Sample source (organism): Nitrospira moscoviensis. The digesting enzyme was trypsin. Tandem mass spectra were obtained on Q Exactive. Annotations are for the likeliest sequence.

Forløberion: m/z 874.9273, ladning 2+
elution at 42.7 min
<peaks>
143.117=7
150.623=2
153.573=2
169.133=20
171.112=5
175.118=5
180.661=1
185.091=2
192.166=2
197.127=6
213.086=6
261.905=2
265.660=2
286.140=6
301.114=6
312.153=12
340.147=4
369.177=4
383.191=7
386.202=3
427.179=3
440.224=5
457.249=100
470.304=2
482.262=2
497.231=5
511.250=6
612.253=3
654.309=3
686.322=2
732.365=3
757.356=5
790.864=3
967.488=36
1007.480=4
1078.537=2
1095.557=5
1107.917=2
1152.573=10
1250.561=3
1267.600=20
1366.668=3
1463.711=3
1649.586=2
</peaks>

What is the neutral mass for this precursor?
Computed: 1747.840 Da. Method: (m/z − 1.00728) × 2.

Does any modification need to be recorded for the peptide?
The answer is yes: deamidation on N6.

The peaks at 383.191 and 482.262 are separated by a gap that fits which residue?
The match is valine (V): gap 99.071, residue mass 99.068.

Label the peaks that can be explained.
- a2, 143.117
- int(PV-CO), 169.133
- b2, 171.112
- y1, 175.118
- int(DP-CO), 185.091
- int(PV), 197.127
- int(DP), 213.086
- b3, 286.140
- int(N[Deamidated]GQ), 301.114
- int(VDP), 312.153
- int(PVN[Deamidated]G), 369.177
- b4, 383.191
- int(DPVN[Deamidated]), 427.179
- y4-NH3, 440.224
- y4, 457.249
- b5, 482.262
- int(PVN[Deamidated]GQ), 497.231
- int(PLAND), 511.250
- b7, 654.309
- y6, 686.322
- y14++, 732.365
- y7, 757.356
- y9, 967.488
- y10-NH3, 1078.537
- y10, 1095.557
- y11, 1152.573
- y12-NH3, 1250.561
- y12, 1267.600
- y13, 1366.668
- y14, 1463.711

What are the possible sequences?
AVDPVN[Deamidated]GQPLANDPGQR
Estimated confidence: 0.99

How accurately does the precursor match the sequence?
With a calculated m/z of 874.9317, the error comes to -5.1 ppm.

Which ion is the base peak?
That peak, m/z 457.249, is y4: the last 4 residues (PGQR), charge 1+.